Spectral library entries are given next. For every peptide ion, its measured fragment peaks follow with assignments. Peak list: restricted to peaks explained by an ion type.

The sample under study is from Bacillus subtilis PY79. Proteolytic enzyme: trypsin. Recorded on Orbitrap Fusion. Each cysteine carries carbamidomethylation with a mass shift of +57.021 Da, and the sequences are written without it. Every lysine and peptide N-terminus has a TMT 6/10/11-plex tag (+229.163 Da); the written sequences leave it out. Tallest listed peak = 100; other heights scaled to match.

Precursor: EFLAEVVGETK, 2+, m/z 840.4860
120.081 10 immonium F
201.088 3 int(AE)
201.124 4 int(EV-CO)
229.119 3 int(EV)
230.171 100 tag ion
286.141 4 int(VGE)
300.157 3 int(AEV)
331.219 25 a(1)
359.214 53 b(1)
376.277 44 y(1)
461.241 3 int(FLAE)
477.325 29 y(2)
478.288 19 a(2)
506.283 53 b(2)
591.372 13 a(3)
606.367 7 y(3)
619.367 47 b(3)
663.389 32 y(4)
690.404 40 b(4)
762.458 28 y(5)
791.452 15 a(5)
819.447 85 b(5)
831.474 5 prec-H2O²⁺
861.527 18 y(6)
890.520 5 a(6)
918.516 36 b(6)
990.569 14 y(7)
1017.584 18 b(7)
1061.606 18 y(8)
1074.605 8 b(8)
1174.689 7 y(9)
1203.647 7 b(9)
1321.755 4 y(10)
Confidence in the match: 99%

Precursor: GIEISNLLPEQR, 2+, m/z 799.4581
158.093 7 y(1)-NH3
175.119 30 y(1)
199.108 5 int(PE-CO)
202.083 4 int(SN)
227.103 11 int(PE)
230.171 45 tag ion
259.198 8 a(1)
286.152 17 y(2)-NH3
287.193 30 b(1)
303.179 51 y(2)
315.167 6 int(ISN)
355.162 12 int(PEQ)
372.282 24 a(2)
400.277 20 b(2)
501.325 16 a(3)
512.248 34 y(4)-NH3
529.275 39 y(4)
529.321 69 b(3)
614.410 8 a(4)
625.333 4 y(5)-NH3
642.357 8 y(5)
642.405 25 b(4)
711.427 9 b(5)-H2O
729.438 23 b(5)
755.441 10 y(6)
815.485 15 a(6)
825.470 17 b(6)-H2O
843.480 100 b(6)
852.460 5 y(7)-NH3
869.487 10 y(7)
928.570 22 a(7)
956.558 61 b(7)
1198.646 25 y(10)
1295.744 7 b(10)
1311.730 10 y(11)
Confidence in the match: 99%

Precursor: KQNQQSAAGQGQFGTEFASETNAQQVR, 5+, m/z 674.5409
101.071 7 immonium Q
102.055 6 immonium E
120.081 34 immonium F
159.076 5 int(SA)
175.119 12 y(1)
186.088 11 int(GQ)
217.082 4 int(SE)
230.171 19 tag ion
274.188 5 y(2)
402.247 7 y(3)
530.306 18 y(4)
601.344 48 y(5)
715.489 6 b(2)
829.535 12 b(3)
929.595 8 a(4)
957.592 27 b(4)
1015.485 7 y(9)-NH3
1057.654 15 a(5)
1085.646 45 b(5)
1086.521 5 y(10)-NH3
1144.690 16 a(6)
1154.672 39 b(6)-H2O
1172.679 76 b(6)
1215.724 23 a(7)
1225.708 22 b(7)-H2O
1243.722 100 b(7)
1286.760 8 a(8)
1314.754 80 b(8)
1371.782 48 b(9)
1471.844 13 a(10)
1499.838 42 b(10)
1538.837 6 b(11)-H2O
1556.861 30 b(11)
1656.923 12 a(12)
1667.896 8 b(12)-NH3
1684.919 38 b(12)
Confidence in the match: 90%

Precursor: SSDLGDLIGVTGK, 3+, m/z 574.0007
201.124 2 int(VT)
230.171 16 tag ion
258.146 1 int(GVT)
317.203 1 b(1)
376.277 20 y(1)
404.235 1 b(2)
433.299 29 y(2)
519.263 18 b(3)
534.347 35 y(3)
632.348 6 b(4)
633.415 5 y(4)
672.426 3 y(5)-H2O
689.368 7 b(5)
690.437 28 y(5)
786.385 2 b(6)-H2O
803.522 2 y(6)
804.396 100 b(6)
889.485 4 a(7)
917.480 35 b(7)
1030.564 3 b(8)
1087.585 8 b(9)
Confidence in the match: 99%

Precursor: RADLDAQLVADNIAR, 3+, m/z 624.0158
101.071 4 immonium Q
175.119 12 y(1)
230.171 44 tag ion
301.116 4 int(ADN)
473.285 21 y(4)
555.310 8 b(3)-NH3
572.337 49 b(3)
588.313 8 y(5)
659.350 26 y(6)
758.421 28 y(7)
783.425 10 b(5)-NH3
800.450 100 b(5)
871.496 34 b(6)
971.551 28 a(7)
999.549 67 b(7)
1070.600 13 y(10)
1084.640 9 a(8)
1112.630 11 b(8)
1211.698 4 b(9)
1397.766 5 b(11)
Confidence in the match: 99%